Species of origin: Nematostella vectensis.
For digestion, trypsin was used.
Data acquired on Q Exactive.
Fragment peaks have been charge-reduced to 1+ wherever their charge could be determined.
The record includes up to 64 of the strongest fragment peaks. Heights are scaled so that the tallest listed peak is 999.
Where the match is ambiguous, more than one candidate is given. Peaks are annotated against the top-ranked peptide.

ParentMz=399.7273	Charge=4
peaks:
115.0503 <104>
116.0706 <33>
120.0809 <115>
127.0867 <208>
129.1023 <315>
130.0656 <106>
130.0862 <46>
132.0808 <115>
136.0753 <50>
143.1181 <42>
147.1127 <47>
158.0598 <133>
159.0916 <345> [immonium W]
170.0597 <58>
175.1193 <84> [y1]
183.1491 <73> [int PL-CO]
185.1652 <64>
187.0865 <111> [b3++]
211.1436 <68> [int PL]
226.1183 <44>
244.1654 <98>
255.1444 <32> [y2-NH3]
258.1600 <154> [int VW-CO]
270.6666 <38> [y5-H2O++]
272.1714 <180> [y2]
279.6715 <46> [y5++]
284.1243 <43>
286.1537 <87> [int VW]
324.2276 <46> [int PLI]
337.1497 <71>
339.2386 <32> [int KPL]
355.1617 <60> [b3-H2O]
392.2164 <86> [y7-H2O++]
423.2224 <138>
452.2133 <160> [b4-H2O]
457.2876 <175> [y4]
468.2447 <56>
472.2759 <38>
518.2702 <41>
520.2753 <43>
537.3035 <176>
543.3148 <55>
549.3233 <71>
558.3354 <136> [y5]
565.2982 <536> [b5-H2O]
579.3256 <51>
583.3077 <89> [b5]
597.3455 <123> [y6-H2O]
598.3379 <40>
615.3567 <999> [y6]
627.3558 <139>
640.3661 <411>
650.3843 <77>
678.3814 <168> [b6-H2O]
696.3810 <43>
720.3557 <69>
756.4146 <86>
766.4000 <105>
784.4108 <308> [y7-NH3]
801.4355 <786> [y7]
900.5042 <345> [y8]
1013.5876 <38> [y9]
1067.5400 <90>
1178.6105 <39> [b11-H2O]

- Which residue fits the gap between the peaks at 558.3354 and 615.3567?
  Gap: 57.0213 | Match: glycine (G) | Residue mass: 57.0215

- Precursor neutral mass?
  The expression (m/z − 1.00728) × 4 evaluates to 1594.880 Da.

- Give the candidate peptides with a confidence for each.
  * EDKPLIVWGTGKPR	99%

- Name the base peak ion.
  m/z 615.3567 is labelled y6, which refers to the last 6 residues (GTGKPR), charge 1+.

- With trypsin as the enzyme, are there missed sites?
  Zero missed sites.

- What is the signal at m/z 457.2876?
  The ion observed at m/z 457.2876 is y4. It represents the last 4 residues (GKPR), charge 1+.

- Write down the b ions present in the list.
  b3 and b5.